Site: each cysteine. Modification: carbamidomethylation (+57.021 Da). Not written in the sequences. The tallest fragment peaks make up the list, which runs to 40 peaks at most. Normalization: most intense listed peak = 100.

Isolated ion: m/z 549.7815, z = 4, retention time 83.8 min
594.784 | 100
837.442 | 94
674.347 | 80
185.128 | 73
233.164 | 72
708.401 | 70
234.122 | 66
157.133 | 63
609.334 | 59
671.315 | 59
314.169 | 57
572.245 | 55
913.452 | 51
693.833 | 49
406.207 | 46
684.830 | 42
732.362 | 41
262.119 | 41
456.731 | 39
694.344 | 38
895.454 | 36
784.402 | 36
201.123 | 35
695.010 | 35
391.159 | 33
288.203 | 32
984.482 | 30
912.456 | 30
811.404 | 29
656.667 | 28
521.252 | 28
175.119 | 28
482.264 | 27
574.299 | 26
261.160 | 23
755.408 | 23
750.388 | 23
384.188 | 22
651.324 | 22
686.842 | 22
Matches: {"LDLRDPNALFETHGAEEIR": "99%"}
Mods: none
Molecular formula: C95H150N28O32
Precursor mass error: -0.1 ppm
Intensity explained: 33%
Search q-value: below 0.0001
Taxon: Cricetulus griseus
Residues whose order the peaks leave open: L3-N7, G14-E17
Peak annotations:
y10^2: 594.784
y6: 674.347
y7^2: 406.207
y8^2: 456.731
b8: 895.454
a2: 201.123
y18^3: 695.010
y2: 288.203
y8: 912.456
y7: 811.404
y17^3: 656.667
y9^2: 521.252
y1: 175.119
y11^2: 651.324
y12^2: 686.842

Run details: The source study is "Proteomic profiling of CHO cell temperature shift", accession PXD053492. The biological material was derived from Cricetulus griseus. Sample details: strain: CHO-K1 (monoclonal antibody producing); material: cells; medium: SFM-II; treatment: 37 °C (no shift). Digestion of the proteins employed trypsin. Fragmentation was carried out by HCD, with Orbitrap Eclipse as the instrument.